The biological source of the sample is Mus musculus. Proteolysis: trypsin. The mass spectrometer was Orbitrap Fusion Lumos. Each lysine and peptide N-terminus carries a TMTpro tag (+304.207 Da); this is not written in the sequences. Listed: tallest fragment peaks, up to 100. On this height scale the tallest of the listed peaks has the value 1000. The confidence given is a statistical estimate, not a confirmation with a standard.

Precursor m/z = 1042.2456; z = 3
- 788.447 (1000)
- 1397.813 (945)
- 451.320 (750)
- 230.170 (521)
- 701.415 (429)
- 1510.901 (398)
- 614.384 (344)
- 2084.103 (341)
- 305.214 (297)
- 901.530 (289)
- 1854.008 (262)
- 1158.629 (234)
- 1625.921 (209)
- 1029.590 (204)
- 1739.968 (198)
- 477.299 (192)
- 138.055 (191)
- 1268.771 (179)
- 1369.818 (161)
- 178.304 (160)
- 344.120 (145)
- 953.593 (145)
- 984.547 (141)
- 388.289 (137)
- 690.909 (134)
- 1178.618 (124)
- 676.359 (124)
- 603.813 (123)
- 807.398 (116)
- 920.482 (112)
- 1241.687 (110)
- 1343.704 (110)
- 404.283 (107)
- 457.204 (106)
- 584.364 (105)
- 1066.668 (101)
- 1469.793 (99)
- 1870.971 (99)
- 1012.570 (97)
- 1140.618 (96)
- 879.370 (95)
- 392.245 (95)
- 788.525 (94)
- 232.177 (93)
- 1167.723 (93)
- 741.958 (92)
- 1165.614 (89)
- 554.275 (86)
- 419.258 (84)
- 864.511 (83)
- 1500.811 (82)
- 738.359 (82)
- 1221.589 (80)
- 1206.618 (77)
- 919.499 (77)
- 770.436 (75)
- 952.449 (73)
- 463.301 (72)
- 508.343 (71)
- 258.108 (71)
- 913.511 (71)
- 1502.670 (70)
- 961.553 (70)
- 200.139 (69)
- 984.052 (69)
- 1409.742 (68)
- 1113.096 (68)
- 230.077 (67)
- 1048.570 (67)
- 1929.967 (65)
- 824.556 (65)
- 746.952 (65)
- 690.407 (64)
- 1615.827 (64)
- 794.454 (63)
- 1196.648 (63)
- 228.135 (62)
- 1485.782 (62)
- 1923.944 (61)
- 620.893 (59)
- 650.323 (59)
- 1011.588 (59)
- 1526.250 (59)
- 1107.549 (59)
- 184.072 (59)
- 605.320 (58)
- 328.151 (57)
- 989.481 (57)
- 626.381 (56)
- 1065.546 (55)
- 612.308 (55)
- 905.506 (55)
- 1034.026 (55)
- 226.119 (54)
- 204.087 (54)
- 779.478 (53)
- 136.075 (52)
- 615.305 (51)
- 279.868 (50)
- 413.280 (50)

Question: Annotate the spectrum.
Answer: 451.320 [y1], 614.384 [y2], 701.415 [y3], 788.447 [y4], 901.530 [y5], 1029.590 [y6], 1158.629 [y7], 392.245 [b1], 824.556 [b2], 953.593 [b3], 477.299 [b3++], 1066.668 [b4], 1167.723 [b5], 584.364 [b5++], 1268.771 [b6], 1397.813 [b7], 1510.901 [b8], 1625.921 [b9], 1739.968 [b10], 1854.008 [b11], 984.052 [b12++], 1048.570 [b13++], 770.436 [y4-H2O], 1011.588 [y6-H2O], 1012.570 [y6-NH3], 1140.618 [y7-H2O], 626.381 [b6-NH3++], 690.407 [b7-H2O++], 746.952 [b8-H2O++], 1369.818 [a7], 200.139 [internal NI-CO], 228.135 [internal NI], 230.077 [internal DN], 258.108 [internal EQ], 344.120 [internal DNN], 457.204 [internal IDNN], 136.075 [Imm-Y], 305.214 [cleaved tag], 984.547 [b12++ M+1]

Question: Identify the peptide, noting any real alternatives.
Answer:
1. SKELTTEIDNNIEQISSYK (99%)

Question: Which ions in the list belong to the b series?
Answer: b1, b2, b3, b4, b5, b6, b7, b8, b9, b10, b11, b12 and b13.